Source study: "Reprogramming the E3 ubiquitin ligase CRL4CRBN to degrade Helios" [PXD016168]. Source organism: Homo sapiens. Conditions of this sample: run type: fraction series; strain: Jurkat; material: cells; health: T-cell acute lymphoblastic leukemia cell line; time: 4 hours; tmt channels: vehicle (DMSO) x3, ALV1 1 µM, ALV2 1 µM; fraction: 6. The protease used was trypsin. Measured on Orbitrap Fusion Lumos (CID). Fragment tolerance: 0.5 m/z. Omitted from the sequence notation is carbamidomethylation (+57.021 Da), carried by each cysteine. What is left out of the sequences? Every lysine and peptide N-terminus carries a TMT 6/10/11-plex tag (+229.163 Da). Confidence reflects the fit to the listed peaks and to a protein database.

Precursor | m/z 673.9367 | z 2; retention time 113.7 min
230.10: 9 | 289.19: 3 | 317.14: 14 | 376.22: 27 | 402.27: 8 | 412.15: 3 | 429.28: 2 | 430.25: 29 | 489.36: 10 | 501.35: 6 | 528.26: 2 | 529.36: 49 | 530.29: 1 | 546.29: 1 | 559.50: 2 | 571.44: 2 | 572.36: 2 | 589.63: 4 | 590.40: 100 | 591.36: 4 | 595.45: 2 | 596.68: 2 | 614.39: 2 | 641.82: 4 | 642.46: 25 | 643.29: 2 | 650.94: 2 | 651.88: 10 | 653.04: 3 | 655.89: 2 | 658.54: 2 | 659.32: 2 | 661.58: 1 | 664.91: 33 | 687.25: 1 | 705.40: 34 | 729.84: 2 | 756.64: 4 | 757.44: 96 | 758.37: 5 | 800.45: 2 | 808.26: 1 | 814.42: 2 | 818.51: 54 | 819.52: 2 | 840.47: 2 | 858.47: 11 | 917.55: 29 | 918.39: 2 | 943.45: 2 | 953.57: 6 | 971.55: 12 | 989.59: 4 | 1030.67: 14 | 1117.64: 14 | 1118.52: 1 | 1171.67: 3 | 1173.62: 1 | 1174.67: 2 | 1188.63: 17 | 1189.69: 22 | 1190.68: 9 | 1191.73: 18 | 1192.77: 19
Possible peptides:
1. SLVIDTLK (confidence 99%)
Modified residues: only the fixed ones | Calculated mass: 1345.8586 Da | Precursor error: +0.1 ppm | Bond coverage: 7 of 7 | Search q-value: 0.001 | Source protein: Prefoldin subunit 2 (PFDN2, Q9UHV9) | Position in protein: 55-62 | Taxon: Homo sapiens | Cleavage: one end was not made by the enzyme | Order not shown by the fragments: none
Labelled peaks:
a(1)+: 289.19
b(1)+: 317.14
y(1)+: 376.22
a(2)+: 402.27
b(2)-H2O+: 412.15
b(2)+: 430.25
y(2)+: 489.36
a(3)+: 501.35
b(3)+: 529.36
b(3)+ 13C: 530.29
y(3)-H2O+: 572.36
y(3)+: 590.40
y(3)+ 13C: 591.36
b(4)+: 642.46
b(4)+ 13C: 643.29
prec-H2O++: 664.91
y(4)+: 705.40
b(5)+: 757.44
b(5)+ 13C: 758.37
y(5)-H2O+: 800.45
y(5)+: 818.51
y(5)+ 13C: 819.52
b(6)-H2O+: 840.47
b(6)+: 858.47
y(6)+: 917.55
y(6)+ 13C: 918.39
b(7)-H2O+: 953.57
b(7)+: 971.55
y(7)+: 1030.67